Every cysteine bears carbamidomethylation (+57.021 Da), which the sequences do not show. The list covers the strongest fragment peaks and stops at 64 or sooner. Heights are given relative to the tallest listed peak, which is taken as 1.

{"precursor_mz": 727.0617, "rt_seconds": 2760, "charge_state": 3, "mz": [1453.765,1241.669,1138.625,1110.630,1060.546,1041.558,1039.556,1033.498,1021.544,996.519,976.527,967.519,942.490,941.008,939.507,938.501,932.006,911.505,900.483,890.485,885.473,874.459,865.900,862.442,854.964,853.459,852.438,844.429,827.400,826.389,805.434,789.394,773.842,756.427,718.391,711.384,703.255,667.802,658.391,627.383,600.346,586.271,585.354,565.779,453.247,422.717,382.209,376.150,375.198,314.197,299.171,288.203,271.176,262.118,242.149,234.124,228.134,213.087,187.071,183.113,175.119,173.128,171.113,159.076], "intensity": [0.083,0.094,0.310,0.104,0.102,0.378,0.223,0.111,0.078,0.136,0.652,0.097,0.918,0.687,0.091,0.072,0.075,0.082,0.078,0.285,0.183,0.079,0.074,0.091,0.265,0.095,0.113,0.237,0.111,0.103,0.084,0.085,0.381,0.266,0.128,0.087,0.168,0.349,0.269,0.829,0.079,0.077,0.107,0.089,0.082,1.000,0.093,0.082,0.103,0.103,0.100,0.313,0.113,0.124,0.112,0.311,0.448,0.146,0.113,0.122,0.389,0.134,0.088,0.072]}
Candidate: AGVATAVRPDTVVGEEPLEIR (prob. 99%)
Elemental formula: C94H159N27O32; Error: -0.5 ppm; Matched intensity: 59%; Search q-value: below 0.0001
Marked peaks: 175.119 y1; 288.203 y2; 627.383 y5; 314.197 y5^2; 756.427 y6; 885.473 y7; 942.490 y8; 1041.558 y9; 1241.669 y11; 1453.765 y13; 805.434 y14^2; 854.964 y15^2; 890.485 y16^2; 941.008 y17^2; 976.527 y18^2; 228.134 b3; 299.171 b4; 938.501 b10; 1039.556 b11; 1138.625 b12; 271.176 y2-NH3; 932.006 y17-H2O^2; 967.519 y18-H2O^2; 382.209 b5-H2O; 453.247 b6-H2O; 1021.544 b11-H2O; 1110.630 a12; 159.076 internal GE-CO; 171.113 internal VA; 187.071 internal GE; 213.087 internal PD

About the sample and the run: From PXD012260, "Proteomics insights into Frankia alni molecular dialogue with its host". The material is from Frankia alni ACN14a. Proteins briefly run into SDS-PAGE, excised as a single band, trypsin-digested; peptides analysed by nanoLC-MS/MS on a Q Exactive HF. The sample: strain: ACN14a. The proteins were cleaved with trypsin.